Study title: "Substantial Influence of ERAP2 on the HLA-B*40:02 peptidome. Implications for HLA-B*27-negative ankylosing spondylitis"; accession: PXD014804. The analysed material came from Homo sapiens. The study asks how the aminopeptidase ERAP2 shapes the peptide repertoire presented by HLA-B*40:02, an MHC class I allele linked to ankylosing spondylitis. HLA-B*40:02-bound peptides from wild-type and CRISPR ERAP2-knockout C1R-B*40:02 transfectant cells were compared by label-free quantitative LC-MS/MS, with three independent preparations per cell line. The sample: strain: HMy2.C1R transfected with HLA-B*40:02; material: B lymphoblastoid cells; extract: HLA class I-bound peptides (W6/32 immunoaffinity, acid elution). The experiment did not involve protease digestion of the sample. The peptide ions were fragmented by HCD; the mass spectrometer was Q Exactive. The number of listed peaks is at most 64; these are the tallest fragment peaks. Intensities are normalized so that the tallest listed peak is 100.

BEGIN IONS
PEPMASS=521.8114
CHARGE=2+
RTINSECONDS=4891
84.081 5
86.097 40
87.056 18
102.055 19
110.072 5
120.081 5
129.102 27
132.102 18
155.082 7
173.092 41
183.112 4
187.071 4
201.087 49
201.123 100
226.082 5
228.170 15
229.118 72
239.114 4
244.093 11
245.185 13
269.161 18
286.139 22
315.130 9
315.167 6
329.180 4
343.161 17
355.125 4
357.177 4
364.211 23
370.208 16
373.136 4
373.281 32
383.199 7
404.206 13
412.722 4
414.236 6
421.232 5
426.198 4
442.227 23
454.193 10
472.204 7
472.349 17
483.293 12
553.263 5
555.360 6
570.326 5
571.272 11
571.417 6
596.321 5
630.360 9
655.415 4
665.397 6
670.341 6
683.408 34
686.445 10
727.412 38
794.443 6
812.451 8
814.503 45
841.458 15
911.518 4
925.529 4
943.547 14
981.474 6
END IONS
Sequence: VEGADVVKLL - 99%
PTMs: none
Molecular formula: C47H83N11O15
Theoretical neutral mass: 1041.6070 Da
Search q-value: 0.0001
Protein match: Hexokinase-1 (HK1, P19367)
Measured neutral mass: 1041.608 Da
Order taken from the database: none
Ion assignments: 201.123 a(2); 229.118 b(2); 814.503 y(8); 86.097 imm L/I; 373.281 y(3); 286.139 b(3); 102.055 imm E; 132.102 y(1); 343.161 int(GADV); 472.349 y(4); 228.170 int(VK); 943.547 y(9); 245.185 y(2); 571.272 b(6); 244.093 int(GAD); 686.445 y(6); 454.193 b(5)-H2O; 472.204 b(5); 670.341 b(7); 571.417 y(5); 553.263 b(6)-H2O; 84.081 imm K-NH3; 357.177 b(4); 925.529 y(9)-H2O; 187.071 int(EG); 911.518 b(9); 373.136 int(EGAD); 329.180 a(4)
Further peaks fit a co-eluting peptide: AENPFLTHL, charge 2, m/z 521.27; its peaks: 201.087 b(2); 269.161 y(2); 315.130 b(3); 370.208 y(3); 483.293 y(4); 630.360 y(5); 727.412 y(6); 841.458 y(7)